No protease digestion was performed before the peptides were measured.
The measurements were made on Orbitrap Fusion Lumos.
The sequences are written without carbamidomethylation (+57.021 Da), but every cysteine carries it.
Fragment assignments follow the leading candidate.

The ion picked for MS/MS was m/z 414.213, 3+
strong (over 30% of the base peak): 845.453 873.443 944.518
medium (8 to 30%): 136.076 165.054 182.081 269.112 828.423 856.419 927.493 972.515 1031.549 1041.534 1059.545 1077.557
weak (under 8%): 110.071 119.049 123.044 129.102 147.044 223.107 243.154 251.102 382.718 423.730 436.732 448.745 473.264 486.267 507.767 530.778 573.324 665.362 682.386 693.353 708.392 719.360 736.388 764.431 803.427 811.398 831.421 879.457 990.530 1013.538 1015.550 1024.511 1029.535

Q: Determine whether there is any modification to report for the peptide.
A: No.

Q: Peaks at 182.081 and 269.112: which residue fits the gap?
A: They sit 87.031 apart, and that matches serine (S) (residue mass 87.032).

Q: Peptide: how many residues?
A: The peptide has 9 residues.

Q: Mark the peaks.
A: 182.081 -> y1 | 269.112 -> y2 | 1077.557 -> y8 | 573.324 -> b4 | 736.388 -> b5 | 873.443 -> b6 | 972.515 -> b7 | 1059.545 -> b8 | 251.102 -> y2-H2O | 719.360 -> b5-NH3 | 856.419 -> b6-NH3 | 1041.534 -> b8-H2O | 708.392 -> a5 | 845.453 -> a6 | 944.518 -> a7 | 1031.549 -> a8 | 110.071 -> imm H | 136.076 -> imm Y

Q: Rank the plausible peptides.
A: YPRRYHVSY (confidence 99%)